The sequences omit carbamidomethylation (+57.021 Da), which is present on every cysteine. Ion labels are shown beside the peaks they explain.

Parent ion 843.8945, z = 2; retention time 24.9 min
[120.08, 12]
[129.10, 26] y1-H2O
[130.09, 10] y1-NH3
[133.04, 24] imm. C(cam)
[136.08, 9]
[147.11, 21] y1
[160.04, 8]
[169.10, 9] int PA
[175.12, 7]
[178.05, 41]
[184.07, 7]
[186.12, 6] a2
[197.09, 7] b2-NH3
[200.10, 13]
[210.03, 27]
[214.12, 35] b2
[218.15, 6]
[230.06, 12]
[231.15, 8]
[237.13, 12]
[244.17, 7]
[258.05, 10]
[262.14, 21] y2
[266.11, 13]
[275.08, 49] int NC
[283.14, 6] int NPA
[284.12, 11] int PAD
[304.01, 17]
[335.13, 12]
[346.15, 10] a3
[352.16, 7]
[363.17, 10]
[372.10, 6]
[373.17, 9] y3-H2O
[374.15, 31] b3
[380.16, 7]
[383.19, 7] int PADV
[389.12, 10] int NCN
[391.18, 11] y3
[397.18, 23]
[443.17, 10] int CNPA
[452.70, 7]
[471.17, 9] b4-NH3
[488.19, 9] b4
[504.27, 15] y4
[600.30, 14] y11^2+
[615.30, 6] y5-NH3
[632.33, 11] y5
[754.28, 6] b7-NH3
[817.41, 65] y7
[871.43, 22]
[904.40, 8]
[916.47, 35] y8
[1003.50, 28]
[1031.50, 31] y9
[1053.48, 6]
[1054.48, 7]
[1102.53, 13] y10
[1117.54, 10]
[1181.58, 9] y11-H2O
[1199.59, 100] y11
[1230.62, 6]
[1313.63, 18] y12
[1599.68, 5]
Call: VNCNPADVGQQLEDK
Match probability: 0.99
Other possibilities: nothing close
PTMs: only the fixed ones | Theoretical neutral mass: 1685.7679 Da | Intensity explained: 63% | Backbone bonds with an ion: 12 of 14 | Termini: one end was not made by the enzyme | Order not shown by the fragments: V1-N2, G9-Q10

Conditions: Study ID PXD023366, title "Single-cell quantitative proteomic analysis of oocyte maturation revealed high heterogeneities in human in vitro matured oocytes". Sample from Homo sapiens. Digested with trypsin. Instrument and fragmentation method: Q Exactive HF, HCD.